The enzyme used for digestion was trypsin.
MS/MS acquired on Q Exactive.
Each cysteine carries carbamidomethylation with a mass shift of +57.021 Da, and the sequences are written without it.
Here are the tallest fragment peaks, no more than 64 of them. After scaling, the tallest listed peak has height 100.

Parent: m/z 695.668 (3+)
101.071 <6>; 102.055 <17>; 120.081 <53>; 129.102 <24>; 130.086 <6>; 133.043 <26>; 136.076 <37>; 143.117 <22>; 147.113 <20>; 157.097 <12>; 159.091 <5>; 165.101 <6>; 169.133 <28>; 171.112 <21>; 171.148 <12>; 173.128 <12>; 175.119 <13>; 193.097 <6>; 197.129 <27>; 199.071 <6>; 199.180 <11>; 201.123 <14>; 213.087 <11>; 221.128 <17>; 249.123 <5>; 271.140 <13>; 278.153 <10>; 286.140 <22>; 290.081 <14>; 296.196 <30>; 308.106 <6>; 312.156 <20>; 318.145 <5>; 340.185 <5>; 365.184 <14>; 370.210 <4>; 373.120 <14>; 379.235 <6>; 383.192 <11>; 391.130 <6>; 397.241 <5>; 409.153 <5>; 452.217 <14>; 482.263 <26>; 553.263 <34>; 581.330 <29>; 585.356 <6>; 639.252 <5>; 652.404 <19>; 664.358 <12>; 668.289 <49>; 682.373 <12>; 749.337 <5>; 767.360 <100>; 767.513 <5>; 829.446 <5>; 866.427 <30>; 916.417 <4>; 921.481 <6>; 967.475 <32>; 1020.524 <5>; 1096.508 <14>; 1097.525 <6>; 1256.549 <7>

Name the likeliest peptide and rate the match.
VADPVVTFCETVVDTSSMK (0.99)

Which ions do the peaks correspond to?
102.055 [imm E], 120.081 [imm F], 129.102 [y1-H2O], 130.086 [y1-NH3], 133.043 [imm C(cam)], 143.117 [a2], 147.113 [y1], 169.133 [int(PV-CO)], 171.112 [b2], 173.128 [int(VT-CO)], 197.129 [int(PV)], 201.123 [int(VT)], 213.087 [int(DP)], 221.128 [int(TF-CO)], 249.123 [int(TF)], 278.153 [y2], 286.140 [b3], 290.081 [int(CE)], 296.196 [int(PVV)], 308.106 [int(FC)], 312.156 [int(DPV)], 365.184 [y3], 373.120 [int(CET-H2O)], 383.192 [b4], 391.130 [int(CET)], 397.241 [int(PVVT)], 409.153 [int(TFC)], 452.217 [y4], 482.263 [b5], 553.263 [y5], 581.330 [b6], 664.358 [b7-H2O], 668.289 [y6], 682.373 [b7], 767.360 [y7], 829.446 [b8], 866.427 [y8], 967.475 [y9], 1096.508 [y10], 1256.549 [y11]